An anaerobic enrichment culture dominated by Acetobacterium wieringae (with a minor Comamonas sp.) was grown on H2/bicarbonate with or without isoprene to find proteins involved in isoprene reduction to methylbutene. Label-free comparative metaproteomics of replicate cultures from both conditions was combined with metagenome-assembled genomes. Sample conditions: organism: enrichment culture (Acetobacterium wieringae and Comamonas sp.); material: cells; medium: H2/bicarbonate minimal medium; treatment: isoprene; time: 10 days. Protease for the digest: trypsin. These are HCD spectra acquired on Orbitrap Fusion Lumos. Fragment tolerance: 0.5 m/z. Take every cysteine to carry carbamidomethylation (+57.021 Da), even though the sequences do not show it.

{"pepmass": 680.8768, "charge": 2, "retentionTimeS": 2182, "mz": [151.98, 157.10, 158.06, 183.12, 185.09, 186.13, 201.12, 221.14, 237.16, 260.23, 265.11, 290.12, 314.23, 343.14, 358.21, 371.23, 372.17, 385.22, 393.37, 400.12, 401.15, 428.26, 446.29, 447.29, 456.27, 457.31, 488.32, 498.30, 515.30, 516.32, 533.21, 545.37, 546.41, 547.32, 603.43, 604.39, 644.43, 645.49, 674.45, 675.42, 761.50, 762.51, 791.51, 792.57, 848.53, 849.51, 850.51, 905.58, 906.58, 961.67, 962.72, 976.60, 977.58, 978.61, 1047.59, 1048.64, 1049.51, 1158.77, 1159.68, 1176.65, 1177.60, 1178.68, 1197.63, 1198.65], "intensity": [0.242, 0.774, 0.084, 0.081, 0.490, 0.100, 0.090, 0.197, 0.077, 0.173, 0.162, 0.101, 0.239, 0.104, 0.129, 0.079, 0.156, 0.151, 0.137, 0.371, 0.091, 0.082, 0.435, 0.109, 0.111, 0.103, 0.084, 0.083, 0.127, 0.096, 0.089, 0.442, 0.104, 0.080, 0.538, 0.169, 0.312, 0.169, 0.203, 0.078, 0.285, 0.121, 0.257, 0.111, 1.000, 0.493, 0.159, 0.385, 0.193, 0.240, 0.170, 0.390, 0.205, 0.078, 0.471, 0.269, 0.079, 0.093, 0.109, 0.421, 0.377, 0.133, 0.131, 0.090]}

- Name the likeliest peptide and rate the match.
  1. AIEAANFVVGEIK - 0.99

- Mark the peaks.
  260.23: y2 +IK, 446.29: y4 +GE, 545.37: y5 +V, 644.43: y6 +V, 791.51: y7 +F, 905.58: y8 +N, 976.60: y9 +A, 1047.59: y10 +A, 1176.65: y11 +E, 185.09: b2 +AI, 314.23: b3 +E, 385.22: b4 +A, 456.27: b5 +A, 371.23: y3-18, 1197.63: b12-17, 157.10: a2, 428.26: a5 or y4-18, 447.29: y4+i, 546.41: y5+i, 645.49: y6+i, 792.57: y7+i, 906.58: y8+i, 977.58: y9+i, 1048.64: y10+i, 1177.60: y11+i, 1198.65: b12-17+i

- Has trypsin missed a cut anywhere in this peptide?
  No.

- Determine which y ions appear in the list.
  y2, y4, y5, y6, y7, y8, y9, y10 and y11.

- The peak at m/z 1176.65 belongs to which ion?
  m/z 1176.65 corresponds to y11, i.e. the last 11 residues (EAANFVVGEIK), charge 1+.

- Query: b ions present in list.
  b2, b3, b4 and b5.